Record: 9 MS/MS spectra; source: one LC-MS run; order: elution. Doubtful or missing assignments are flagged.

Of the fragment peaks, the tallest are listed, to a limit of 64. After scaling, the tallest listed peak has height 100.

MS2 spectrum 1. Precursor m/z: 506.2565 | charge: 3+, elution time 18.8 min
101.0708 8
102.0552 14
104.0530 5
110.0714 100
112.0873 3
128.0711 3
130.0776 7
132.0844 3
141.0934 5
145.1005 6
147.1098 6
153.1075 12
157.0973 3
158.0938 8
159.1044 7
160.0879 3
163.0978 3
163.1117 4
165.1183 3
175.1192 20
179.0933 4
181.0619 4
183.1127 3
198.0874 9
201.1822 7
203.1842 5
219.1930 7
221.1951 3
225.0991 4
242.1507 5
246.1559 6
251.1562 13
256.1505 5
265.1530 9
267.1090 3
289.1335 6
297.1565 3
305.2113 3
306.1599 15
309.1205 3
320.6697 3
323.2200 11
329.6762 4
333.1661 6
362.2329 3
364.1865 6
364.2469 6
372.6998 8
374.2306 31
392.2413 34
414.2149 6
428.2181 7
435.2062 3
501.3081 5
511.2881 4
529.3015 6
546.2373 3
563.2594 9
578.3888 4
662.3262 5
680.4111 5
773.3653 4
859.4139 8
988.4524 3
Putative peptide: (+304.21)-SHES(-18.01)QVQEMR
Chance of being right: 85%
Matched intensity: 62%
Peak labels:
101.0708: imm. Q
102.0552: imm. E
104.0530: imm. M
110.0714: imm. H
112.0873: imm. R-NH3
158.0938: y1-NH3
175.1192: y1
198.0874: internal S(-18.01)Q
256.1505: b2-H2O^2
265.1530: b2^2
267.1090: internal HE
289.1335: y2-NH3
297.1565: internal S(-18.01)QV
305.2113: cleaved tag
306.1599: y2
320.6697: b3-H2O^2
329.6762: b3^2
364.1865: b4^2
364.2469: a1
392.2413: b1
428.2181: b5^2
435.2062: y3
501.3081: a2
511.2881: b2-H2O
529.3015: b2
546.2373: y4-NH3
563.2594: y4
662.3262: y5
773.3653: y6-NH3
859.4139: y7
988.4524: y8

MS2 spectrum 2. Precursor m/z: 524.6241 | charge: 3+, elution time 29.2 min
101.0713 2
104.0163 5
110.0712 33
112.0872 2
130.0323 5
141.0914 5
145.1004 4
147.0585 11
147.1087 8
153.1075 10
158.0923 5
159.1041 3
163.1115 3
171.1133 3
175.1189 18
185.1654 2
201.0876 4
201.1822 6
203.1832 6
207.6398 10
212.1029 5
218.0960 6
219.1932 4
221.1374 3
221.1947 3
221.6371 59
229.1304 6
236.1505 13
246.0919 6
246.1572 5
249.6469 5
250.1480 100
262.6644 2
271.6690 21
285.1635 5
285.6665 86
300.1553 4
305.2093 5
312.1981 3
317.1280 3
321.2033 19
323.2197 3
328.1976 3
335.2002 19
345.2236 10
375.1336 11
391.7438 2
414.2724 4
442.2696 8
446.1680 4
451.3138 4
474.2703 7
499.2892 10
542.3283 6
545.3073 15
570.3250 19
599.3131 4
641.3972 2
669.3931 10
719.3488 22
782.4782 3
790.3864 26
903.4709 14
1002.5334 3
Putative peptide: (+304.21)-HGAVLAC(+71.04)AEVAR
Chance of being right: 90%
Matched intensity: 76%
Peak labels:
110.0712: imm. H
112.0872: imm. R-NH3
158.0923: y1-NH3
171.1133: internal AV
175.1189: y1
201.0876: internal AE
218.0960: internal AC(+71.04)-CO
221.6371: b1^2
229.1304: y2-NH3
246.0919: internal AC(+71.04)
246.1572: y2
250.1480: b2^2
285.6665: b3^2
300.1553: internal AEV
305.2093: cleaved tag
317.1280: internal AC(+71.04)A
328.1976: y3-NH3
335.2002: b4^2
345.2236: y3
375.1336: internal C(+71.04)AE
391.7438: b5^2
414.2724: a1
442.2696: b1
446.1680: internal AC(+71.04)AE
474.2703: y4
499.2892: b2
542.3283: a3
545.3073: y5
570.3250: b3
641.3972: a4
669.3931: b4
719.3488: y6
782.4782: b5
790.3864: y7
903.4709: y8
1002.5334: y9

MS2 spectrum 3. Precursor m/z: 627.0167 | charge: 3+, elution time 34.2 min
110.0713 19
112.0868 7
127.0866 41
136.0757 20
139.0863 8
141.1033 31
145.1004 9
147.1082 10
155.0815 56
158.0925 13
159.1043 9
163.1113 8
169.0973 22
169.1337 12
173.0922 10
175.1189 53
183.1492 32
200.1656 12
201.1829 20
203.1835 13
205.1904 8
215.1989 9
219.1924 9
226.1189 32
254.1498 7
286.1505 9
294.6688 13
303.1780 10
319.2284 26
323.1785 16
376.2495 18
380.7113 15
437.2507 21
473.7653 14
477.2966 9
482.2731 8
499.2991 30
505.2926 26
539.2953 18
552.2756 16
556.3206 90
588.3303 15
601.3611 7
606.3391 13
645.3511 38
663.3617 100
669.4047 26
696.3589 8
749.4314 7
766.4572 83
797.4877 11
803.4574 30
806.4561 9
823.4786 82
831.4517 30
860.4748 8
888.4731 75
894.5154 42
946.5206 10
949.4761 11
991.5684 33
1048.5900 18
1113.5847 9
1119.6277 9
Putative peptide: (+304.21)-GE(+14.02)TGPAGPAGPIGPVGAR
Chance of being right: 60%
Peak labels:
112.0868: imm. R-NH3
127.0866: internal GP-CO
141.1033: internal PA-CO
155.0815: internal GP
158.0925: y1-NH3
169.0973: internal PA
175.1189: y1
226.1189: internal GPA
254.1498: internal GPV
286.1505: y3-NH3
303.1780: y3
477.2966: a2
482.2731: y5-NH3
499.2991: y5
505.2926: b2
539.2953: y6-NH3
556.3206: y6
588.3303: b3-H2O
606.3391: b3
645.3511: b4-H2O
663.3617: b4
669.4047: y7
749.4314: y8-NH3
766.4572: y8
803.4574: a6
806.4561: y9-NH3
823.4786: y9
831.4517: b6
860.4748: a7
888.4731: b7
894.5154: y10
991.5684: y11
1048.5900: y12
1113.5847: b10
1119.6277: y13

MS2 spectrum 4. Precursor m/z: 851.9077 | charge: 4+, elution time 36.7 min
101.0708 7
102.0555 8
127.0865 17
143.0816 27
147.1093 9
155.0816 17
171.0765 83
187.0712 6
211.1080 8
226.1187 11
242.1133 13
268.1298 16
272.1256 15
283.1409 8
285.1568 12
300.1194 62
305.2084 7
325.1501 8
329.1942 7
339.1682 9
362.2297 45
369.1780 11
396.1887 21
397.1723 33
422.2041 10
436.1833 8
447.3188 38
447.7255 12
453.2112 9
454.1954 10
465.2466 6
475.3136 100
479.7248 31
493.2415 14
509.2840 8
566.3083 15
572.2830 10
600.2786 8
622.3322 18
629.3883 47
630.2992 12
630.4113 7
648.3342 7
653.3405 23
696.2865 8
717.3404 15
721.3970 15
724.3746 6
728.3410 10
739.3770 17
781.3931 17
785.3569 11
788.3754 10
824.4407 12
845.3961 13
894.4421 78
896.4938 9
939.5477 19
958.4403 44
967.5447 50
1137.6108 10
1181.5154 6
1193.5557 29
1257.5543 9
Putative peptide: (+304.21)-GLPGP(+15.99)PGAP(+15.99)GPQGFQGPP(+15.99)GEP(+15.99)GEP(+15.99)GASGPM(+15.99)GPR
Chance of being right: 20%
Competing matches: (+304.21)-GLPGPP(+15.99)GAP(+15.99)GPQGFQGP(+15.99)PGEP(+15.99)GEP(+15.99)GASGPM(+15.99)GPR [20%]
Peak labels under the best match:
101.0708: imm. Q
102.0555: imm. E
226.1187: internal PGA
242.1133: internal GAP(+15.99)
268.1298: internal PGP(+15.99)
283.1409: internal GPQ
300.1194: internal P(+15.99)GE
325.1501: internal GP(+15.99)PG
329.1942: y3
339.1682: internal P(+15.99)PGA
362.2297: b1
396.1887: internal P(+15.99)GPQ
397.1723: internal PP(+15.99)GE
422.2041: internal PGP(+15.99)PG
447.3188: a2
447.7255: y10-CH4SO^2
453.2112: internal P(+15.99)GPQG
475.3136: b2
479.7248: y10^2
493.2415: internal PGP(+15.99)PGA
509.2840: y5-CH4SO
566.3083: y6-CH4SO
600.2786: internal P(+15.99)GPQGF
629.3883: b4
630.2992: y6
653.3405: y7-CH4SO
717.3404: y7
724.3746: y8-CH4SO
781.3931: y9-CH4SO
788.3754: y8
845.3961: y9
894.4421: y10-CH4SO
958.4403: y10
967.5447: b8
1137.6108: b10
1193.5557: y13-CH4SO
1257.5543: y13

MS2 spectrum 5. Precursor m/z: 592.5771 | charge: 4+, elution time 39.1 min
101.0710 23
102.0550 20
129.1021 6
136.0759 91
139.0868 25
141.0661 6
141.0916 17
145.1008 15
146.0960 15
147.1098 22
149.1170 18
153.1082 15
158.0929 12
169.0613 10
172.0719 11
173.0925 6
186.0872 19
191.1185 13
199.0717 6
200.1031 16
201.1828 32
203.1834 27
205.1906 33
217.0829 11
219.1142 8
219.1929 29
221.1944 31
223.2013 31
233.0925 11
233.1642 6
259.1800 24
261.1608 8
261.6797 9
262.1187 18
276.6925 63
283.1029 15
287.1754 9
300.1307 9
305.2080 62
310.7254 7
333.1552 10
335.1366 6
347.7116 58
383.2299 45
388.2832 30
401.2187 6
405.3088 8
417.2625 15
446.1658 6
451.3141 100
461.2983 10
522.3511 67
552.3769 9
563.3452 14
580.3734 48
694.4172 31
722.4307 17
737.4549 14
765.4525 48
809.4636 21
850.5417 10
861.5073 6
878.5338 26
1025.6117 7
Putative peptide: K(+304.21)FNALFAQGNYSEAAK(+304.21)
Chance of being right: 90%
Competing matches: (+304.21)-KFNALFAQGNYSEAAK(+304.21) [5%]
Matched intensity: 56%
Peak labels under the best match:
101.0710: imm. Q
102.0550: imm. E
136.0759: imm. Y
158.0929: internal NA-CO
172.0719: internal GN
186.0872: internal NA
199.0717: internal SE-H2O
200.1031: internal AQ
217.0829: internal SE
233.1642: internal LF-CO
261.1608: internal LF
261.6797: y2^2
262.1187: internal FN
300.1307: internal QGN
333.1552: internal FNA
347.7116: b3^2
383.2299: b4^2
405.3088: a1
451.3141: y1
522.3511: y2
552.3769: a2
563.3452: b2-NH3
580.3734: b2
694.4172: b3
722.4307: y4
737.4549: a4
765.4525: b4
809.4636: y5
850.5417: a5
861.5073: b5-NH3
878.5338: b5
1025.6117: b6

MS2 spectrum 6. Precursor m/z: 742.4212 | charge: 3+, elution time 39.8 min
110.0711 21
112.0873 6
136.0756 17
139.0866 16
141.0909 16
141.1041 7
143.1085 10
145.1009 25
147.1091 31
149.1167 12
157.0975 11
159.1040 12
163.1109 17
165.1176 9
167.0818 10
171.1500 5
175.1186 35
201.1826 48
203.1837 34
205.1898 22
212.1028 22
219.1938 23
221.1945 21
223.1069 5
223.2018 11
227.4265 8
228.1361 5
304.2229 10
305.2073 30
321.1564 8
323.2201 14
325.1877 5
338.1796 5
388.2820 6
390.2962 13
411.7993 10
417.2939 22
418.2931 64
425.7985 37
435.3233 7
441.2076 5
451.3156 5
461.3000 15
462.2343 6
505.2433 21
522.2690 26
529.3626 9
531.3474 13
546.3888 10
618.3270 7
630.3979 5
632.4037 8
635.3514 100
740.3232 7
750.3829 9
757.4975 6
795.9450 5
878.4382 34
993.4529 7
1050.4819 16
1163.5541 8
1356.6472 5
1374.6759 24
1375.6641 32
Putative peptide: (+304.21)-LK(+304.21)PNLGN(+0.98)GADLPSYR via the M+1 peak
Chance of being right: 90%
Matched intensity: 47%
Peak labels:
112.0873: imm. R-NH3
136.0756: imm. Y
175.1186: y1
212.1028: internal PN
321.1564: y2-NH3
325.1877: internal PNL
338.1796: y2
390.2962: a1
417.2939: b2-NH3^2
418.2931: b1
425.7985: b2^2
505.2433: y4-NH3
522.2690: y4
531.3474: b4^2
618.3270: y5-NH3
635.3514: y5
750.3829: y6
878.4382: y8
993.4529: y9
1050.4819: y10
1163.5541: y11
1356.6472: y13-H2O
1374.6759: y13

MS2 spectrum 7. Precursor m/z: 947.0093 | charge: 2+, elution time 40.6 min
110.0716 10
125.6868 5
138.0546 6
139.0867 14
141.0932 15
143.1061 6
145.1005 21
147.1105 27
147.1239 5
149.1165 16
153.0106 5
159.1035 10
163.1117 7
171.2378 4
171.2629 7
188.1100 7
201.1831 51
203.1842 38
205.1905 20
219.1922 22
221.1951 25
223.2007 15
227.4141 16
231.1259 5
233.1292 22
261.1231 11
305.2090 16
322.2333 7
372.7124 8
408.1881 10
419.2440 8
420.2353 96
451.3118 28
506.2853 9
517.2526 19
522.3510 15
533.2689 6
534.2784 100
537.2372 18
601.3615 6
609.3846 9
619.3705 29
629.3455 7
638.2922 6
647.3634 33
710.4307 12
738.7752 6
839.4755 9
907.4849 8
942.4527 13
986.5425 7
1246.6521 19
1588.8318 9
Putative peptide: (+304.21)-N(+0.98)NIPYFETSAK(+304.21)
Chance of being right: 95%
Matched intensity: 51%
Peak labels:
233.1292: internal PY-CO
261.1231: internal PY
305.2090: cleaved tag
408.1881: internal PYF
420.2353: b1
451.3118: y1
506.2853: a2
517.2526: b2-NH3
522.3510: y2
534.2784: b2
609.3846: y3
619.3705: a3
629.3455: b3-H2O
647.3634: b3
710.4307: y4
839.4755: y5
907.4849: b5
986.5425: y6
1246.6521: y8

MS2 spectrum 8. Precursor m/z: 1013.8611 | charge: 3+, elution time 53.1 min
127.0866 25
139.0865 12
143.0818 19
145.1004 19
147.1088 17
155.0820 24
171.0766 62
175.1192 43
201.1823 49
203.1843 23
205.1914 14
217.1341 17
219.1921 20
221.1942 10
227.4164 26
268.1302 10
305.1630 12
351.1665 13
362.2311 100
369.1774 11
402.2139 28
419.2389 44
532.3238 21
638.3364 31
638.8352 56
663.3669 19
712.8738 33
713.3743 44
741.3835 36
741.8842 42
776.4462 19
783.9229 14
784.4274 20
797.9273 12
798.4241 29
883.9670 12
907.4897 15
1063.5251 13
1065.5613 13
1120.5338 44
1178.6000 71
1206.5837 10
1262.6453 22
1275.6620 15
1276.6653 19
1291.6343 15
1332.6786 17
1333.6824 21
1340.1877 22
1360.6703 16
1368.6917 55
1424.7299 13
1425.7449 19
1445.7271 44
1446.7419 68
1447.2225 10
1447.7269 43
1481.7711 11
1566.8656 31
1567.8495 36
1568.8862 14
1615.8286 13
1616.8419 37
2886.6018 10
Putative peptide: no peptide assigned

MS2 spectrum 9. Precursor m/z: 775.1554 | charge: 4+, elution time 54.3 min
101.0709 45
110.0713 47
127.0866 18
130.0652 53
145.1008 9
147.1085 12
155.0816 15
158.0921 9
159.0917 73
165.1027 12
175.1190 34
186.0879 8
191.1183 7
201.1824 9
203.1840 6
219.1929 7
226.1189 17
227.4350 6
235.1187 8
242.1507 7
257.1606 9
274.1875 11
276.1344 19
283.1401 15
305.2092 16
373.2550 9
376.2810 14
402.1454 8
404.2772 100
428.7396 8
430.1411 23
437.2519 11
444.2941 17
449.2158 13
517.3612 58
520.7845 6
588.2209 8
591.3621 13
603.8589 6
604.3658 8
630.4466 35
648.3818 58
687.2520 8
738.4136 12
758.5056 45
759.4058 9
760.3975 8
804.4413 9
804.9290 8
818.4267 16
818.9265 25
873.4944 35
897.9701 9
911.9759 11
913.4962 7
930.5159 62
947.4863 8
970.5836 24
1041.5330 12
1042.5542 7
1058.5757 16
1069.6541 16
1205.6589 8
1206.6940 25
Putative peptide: (+304.21)-VILQPDVHPGN(+0.98)C(+57.02)WAFQGPQGFAVVR
Chance of being right: 90%
Matched intensity: 80%
Peak labels:
101.0709: imm. Q
110.0713: imm. H
127.0866: internal PG-CO
155.0816: internal PG
158.0921: y1-NH3
159.0917: imm. W
175.1190: y1
186.0879: internal QG
226.1189: internal QP
235.1187: internal HP
242.1507: internal LQ
257.1606: y2-NH3
274.1875: y2
276.1344: internal FQ
283.1401: internal QGP
373.2550: y3
376.2810: a1
404.2772: b1
428.7396: y8-NH3^2
430.1411: internal PGN(+0.98)C(+57.02)
437.2519: y8^2
444.2941: y4
449.2158: internal PDVH
517.3612: b2
591.3621: y5
603.8589: b8^2
604.3658: b8^2 13C
630.4466: b3
648.3818: y6
687.2520: internal PGN(+0.98)C(+57.02)WA
738.4136: b11^2
758.5056: b4
759.4058: y7-NH3
818.4267: b12^2
818.9265: b12^2 13C
873.4944: y8
913.4962: y9-NH3
930.5159: y9
970.5836: b6
1041.5330: y10-NH3
1058.5757: y10
1069.6541: b7
1205.6589: y11

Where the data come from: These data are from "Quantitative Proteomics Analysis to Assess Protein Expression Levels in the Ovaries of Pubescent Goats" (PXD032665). This sample is of Capra hircus origin. The sample: strain: Anhui white goat; material: ovary; itraq mix: prepubertal and pubertal ovaries. Proteins were cut into peptides with trypsin. Instrument for these spectra: Q Exactive HF.